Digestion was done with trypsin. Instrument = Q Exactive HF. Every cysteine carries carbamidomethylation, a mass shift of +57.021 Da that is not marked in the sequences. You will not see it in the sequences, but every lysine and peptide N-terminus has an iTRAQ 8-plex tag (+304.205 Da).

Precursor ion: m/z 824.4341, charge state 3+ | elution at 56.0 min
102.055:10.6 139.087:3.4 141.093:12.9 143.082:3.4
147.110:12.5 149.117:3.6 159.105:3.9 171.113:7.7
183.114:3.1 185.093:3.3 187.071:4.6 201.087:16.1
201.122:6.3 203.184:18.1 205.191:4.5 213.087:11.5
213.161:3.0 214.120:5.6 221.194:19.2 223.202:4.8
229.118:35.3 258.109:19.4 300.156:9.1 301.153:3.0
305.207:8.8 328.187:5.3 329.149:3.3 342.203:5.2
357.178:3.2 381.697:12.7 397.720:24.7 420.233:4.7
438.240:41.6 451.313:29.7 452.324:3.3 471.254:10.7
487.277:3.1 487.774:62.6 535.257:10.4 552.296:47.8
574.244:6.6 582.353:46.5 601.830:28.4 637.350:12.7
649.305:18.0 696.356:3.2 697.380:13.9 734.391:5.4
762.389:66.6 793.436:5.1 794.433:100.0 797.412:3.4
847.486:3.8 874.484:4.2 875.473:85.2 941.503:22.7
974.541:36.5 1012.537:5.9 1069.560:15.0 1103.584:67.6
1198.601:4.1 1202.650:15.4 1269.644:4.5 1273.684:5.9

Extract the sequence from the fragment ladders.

The precursor has m/z 824.4341 and charge 3+, which gives a neutral mass of 2470.280 Da.

From the C-terminus, the y series, with water plus one proton (19.018) as its origin:
y1 451.313: +432.295 = K(+304.21)
y2 582.353: +131.040 = M
y3 697.380: +115.027 = D
y4 794.433: +97.053 = P
y5 941.503: +147.070 = F
y6 1012.537: +71.034 = A
y7 1069.560: +57.023 = G
y8 1198.601: +129.041 = E
y9 1269.644: +71.043 = A
Going from the last y ion to the whole peptide (MH+): 1201.64 = unidentified residues

b ions read from the N-terminal end; the starting point is a proton (1.007):
b1 420.233: +419.226 = D with the terminal +304.21
b3 649.305: +229.072 = possibly D + N (order not shown)
b4 762.389: +113.084 = L/I
b5 875.473: +113.084 = L/I
b6 974.541: +99.068 = V
b7 1103.584: +129.043 = E
b8 1202.650: +99.066 = V
b9 1273.684: +71.034 = A

Together the steps give D<gap 229.072>LLVEVAEGAFPDMK, with each open stretch written as its mass. Mass does not tell L from I, so L stands for either.

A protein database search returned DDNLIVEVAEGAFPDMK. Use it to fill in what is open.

229.072: DN, 229.070 by calculation
The whole peptide comes to 2470.288 Da, against 2470.280 measured.

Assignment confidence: secure
Fragment assignments: 102.055 = E immonium; 171.113 = internal VA; 185.093 = internal PD-28; 187.071 = internal EG; 201.087 = internal AE; 201.122 = internal VE-28; 213.087 = internal PD; 229.118 = internal VE; 258.109 = internal AEG; 300.156 = internal EVA; 328.187 = internal VEV; 342.203 = internal IVE; 397.720 = y4^2; 420.233 = b1; 451.313 = y1; 471.254 = y5^2; 582.353 = y2; 649.305 = b3; 697.380 = y3; 734.391 = a4; 762.389 = b4; 794.433 = y4; 875.473 = b5; 941.503 = y5; 974.541 = b6; 1012.537 = y6; 1069.560 = y7; 1103.584 = b7; 1198.601 = y8; 1202.650 = b8; 1269.644 = y9; 1273.684 = b9